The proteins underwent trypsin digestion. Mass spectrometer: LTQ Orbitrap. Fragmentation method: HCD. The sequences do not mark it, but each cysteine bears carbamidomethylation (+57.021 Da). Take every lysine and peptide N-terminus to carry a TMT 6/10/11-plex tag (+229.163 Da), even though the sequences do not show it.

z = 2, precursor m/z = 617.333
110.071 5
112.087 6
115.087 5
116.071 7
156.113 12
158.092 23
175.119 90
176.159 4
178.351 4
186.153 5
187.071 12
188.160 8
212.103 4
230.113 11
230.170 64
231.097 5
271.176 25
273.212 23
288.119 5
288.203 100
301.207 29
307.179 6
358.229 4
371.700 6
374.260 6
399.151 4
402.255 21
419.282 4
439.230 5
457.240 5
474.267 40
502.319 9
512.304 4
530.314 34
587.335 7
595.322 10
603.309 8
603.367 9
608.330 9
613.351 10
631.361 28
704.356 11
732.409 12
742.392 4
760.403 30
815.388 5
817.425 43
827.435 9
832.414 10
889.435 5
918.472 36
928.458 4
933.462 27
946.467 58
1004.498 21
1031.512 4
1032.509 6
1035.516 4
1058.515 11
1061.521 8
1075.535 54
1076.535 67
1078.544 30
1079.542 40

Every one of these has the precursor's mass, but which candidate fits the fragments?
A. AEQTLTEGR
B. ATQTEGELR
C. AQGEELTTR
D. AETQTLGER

Selected: B, ATQTEGELR. Number of matched b and y ions: 3 for A, 14 for B, 3 for C and 5 for D.

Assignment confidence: firm, 99%
Annotated peaks: 112.09 = immonium R-NH3 | 158.09 = y1-NH3+ | 175.12 = y1+ | 187.07 = EG internal | 212.10 = TQ-H2O internal | 230.11 = TQ internal | 230.17 = cleaved tag | 231.10 = TE internal | 271.18 = y2-NH3+ | 273.21 = a1+ | 288.12 = TEG internal | 288.20 = y2+ | 301.21 = b1+ | 374.26 = a2+ | 402.26 = b2+ | 457.24 = y4-NH3+ | 474.27 = y4+ | 502.32 = a3+ | 512.30 = b3-H2O+ | 530.31 = b3+ | 603.31 = y5+ | 603.37 = a4+ | 608.33 = prec-H2O++ | 613.35 = b4-H2O+ | 631.36 = b4+ | 704.36 = y6+ | 732.41 = a5+ | 742.39 = b5-H2O+ | 760.40 = b5+ | 815.39 = y7-NH3+ | 817.43 = b6+ | 832.41 = y7+ | 918.47 = a7+ | 928.46 = b7-H2O+ | 933.46 = y8+ | 946.47 = b7+